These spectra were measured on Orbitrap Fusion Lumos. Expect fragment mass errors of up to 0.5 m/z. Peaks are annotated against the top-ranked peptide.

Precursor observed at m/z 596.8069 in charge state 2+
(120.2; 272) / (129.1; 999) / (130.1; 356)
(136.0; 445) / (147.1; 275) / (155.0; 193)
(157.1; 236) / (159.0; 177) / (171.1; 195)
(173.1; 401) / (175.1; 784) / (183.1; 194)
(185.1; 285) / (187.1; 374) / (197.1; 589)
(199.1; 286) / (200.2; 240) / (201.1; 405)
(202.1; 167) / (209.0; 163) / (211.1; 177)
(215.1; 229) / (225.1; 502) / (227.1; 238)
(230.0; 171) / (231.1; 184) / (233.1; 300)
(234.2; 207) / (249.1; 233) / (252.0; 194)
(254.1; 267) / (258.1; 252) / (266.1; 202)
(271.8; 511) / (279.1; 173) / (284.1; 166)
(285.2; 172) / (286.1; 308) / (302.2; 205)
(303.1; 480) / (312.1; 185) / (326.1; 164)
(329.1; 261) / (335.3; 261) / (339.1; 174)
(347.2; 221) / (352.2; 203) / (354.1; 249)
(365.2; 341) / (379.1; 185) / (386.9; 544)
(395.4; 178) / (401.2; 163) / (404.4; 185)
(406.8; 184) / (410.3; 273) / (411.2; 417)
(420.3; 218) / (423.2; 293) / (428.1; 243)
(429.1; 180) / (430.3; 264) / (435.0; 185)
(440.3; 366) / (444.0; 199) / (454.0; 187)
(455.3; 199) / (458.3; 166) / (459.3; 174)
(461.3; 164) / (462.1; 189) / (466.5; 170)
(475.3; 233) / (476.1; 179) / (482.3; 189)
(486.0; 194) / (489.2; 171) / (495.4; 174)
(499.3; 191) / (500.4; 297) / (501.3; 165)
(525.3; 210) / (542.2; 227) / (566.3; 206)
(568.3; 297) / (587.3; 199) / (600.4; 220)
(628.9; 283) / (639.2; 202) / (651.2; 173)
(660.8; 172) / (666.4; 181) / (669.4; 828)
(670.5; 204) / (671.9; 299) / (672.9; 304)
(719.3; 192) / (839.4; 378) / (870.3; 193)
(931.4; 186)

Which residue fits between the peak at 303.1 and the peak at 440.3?
Observed 137.2, residue mass 137.1, matched to histidine (H).

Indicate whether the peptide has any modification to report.
Yes, report cyclisation to pyroglutamate on the N-terminus.

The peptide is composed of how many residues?
Peptide length = 10 residues.

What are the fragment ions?
- 175.1: y1 +R
- 303.1: y2 +Q
- 440.3: y3 +H
- 568.3: y4 +Q
- 669.4: y5 +T
- 335.3: y5²⁺
- 839.4: y7 +GL
- 420.3: y7²⁺
- 225.1: b2 +(pyro)-QI
- 354.1: b3 +E
- 411.2: b4 +G
- 157.1: y1-H2O
- 285.2: y2-H2O
- 423.2: y3-NH3
- 197.1: a2
- 326.1: a3
- 670.5: y5 13C

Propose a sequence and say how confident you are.
#1 (pyro)-QIEGLTQHQR [99%]

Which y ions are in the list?
y1, y2, y3, y4, y5 and y7.